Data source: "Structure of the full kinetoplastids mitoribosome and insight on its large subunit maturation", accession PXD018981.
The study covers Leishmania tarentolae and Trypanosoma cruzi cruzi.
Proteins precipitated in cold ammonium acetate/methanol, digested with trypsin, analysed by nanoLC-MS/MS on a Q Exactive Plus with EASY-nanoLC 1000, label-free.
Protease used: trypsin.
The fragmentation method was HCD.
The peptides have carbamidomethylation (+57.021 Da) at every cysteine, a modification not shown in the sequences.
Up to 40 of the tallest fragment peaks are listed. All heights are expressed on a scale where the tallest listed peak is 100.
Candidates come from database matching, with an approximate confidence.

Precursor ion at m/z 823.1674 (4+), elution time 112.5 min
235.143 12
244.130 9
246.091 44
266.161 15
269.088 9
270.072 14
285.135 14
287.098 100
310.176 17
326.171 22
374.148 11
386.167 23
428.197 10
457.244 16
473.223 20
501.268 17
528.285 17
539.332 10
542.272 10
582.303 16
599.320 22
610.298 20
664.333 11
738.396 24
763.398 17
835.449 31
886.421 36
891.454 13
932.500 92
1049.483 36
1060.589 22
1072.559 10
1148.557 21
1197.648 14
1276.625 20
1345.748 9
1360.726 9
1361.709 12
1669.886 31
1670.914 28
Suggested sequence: NGDVGTDKVYVGAMNVPVEFHKPHVAAFYK
Confidence in the match: 99%
Mods: none
Molecular formula: C151H225N39O42S
Theoretical neutral mass: 3288.6390 Da
Mass error: +0.5 ppm
Matched intensity: 78%
Precursor neutral mass: 3288.640 Da
Residues whose order the peaks leave open: N1-D3, G5-V9, G12-A13, M14-V16, P17-F20, H24-V25, Y29-K30
Fragment assignments: 244.130: int. DK | 246.091: int. MN | 266.161: int. HK | 269.088: b3-H2O | 270.072: b3-NH3 | 285.135: int. FH | 287.098: b3 | 310.176: y2 | 326.171: int. PVE | 374.148: int. GAMN | 386.167: b4 | 457.244: y3 | 528.285: y4 | 542.272: int. EFHK | 599.320: y5 | 610.298: int. PVEFH | 738.396: int. PVEFHK | 835.449: y7 | 886.421: b9 | 932.500: y8 | 1049.483: b10 | 1060.589: y9 | 1148.557: b11 | 1197.648: y10 | 1276.625: b13 | 1669.886: y14